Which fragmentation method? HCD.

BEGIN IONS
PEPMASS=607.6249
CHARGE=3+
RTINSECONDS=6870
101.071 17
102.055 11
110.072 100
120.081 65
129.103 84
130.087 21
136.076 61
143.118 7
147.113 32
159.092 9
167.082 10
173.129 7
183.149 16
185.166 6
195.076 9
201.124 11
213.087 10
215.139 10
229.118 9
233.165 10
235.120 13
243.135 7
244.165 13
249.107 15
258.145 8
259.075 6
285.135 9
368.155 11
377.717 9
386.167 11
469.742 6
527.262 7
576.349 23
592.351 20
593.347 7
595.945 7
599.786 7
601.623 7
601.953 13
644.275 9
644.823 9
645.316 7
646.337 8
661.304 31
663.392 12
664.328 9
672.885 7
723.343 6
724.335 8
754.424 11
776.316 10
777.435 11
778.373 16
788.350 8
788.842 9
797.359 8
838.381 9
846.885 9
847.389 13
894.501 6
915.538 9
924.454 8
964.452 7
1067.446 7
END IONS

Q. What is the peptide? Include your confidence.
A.
1. KVELFHYQDGAFHTE [very high, 99%]

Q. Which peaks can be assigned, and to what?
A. 249.11 (y_2), 386.17 (y_3), 661.30 (y_6), 776.32 (y_7), 1067.45 (y_9), 797.36 (y_13²⁺), 846.89 (y_14²⁺), 754.42 (b_6), 377.72 (b_6²⁺), 644.82 (b_11²⁺), 368.16 (y_3-H2O), 788.35 (y_13-H2O²⁺), 788.84 (y_13-NH3²⁺), 838.38 (y_14-NH3²⁺), 778.37 (b_13-NH3²⁺), 601.62 (p-H2O³⁺), 601.95 (p-NH3³⁺), 201.12 (internal VE-CO), 215.14 (internal EL-CO), 229.12 (internal VE), 243.14 (internal EL), 285.14 (internal FH), 527.26 (internal ELFH), 101.07 (Imm-Q), 102.06 (Imm-E), 110.07 (Imm-H), 120.08 (Imm-F), 136.08 (Imm-Y), 847.39 (y_14²⁺+i)

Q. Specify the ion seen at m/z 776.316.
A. m/z 776.316 represents y_7, namely the last 7 residues (DGAFHTE), charge 1+.

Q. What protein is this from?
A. Protein disulfide-isomerase A5 (PDIA5, Q14554), residues 107 to 121.